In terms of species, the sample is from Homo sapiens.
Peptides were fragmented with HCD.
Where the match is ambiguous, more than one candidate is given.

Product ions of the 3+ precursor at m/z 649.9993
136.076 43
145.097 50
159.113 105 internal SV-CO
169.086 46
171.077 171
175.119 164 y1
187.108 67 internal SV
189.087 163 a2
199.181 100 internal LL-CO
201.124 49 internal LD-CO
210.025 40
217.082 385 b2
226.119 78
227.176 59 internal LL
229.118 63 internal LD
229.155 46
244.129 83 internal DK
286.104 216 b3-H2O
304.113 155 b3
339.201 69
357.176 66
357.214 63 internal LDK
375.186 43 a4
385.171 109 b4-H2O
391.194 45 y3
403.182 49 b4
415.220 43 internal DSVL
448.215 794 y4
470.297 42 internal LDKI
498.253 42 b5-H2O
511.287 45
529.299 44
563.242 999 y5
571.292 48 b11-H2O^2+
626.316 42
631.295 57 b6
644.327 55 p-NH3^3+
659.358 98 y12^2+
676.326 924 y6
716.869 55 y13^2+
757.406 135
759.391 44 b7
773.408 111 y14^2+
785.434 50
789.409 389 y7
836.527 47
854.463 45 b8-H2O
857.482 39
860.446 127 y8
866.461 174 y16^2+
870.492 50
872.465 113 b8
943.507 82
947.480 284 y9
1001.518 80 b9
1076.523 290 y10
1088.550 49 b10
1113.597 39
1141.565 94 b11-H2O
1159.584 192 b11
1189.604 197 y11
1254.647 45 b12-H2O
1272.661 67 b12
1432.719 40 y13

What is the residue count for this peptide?
18 amino acid residues.

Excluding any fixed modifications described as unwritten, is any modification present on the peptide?
No modifications to list.

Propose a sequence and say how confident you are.
TDSVLDKIESALLDGSER (very high)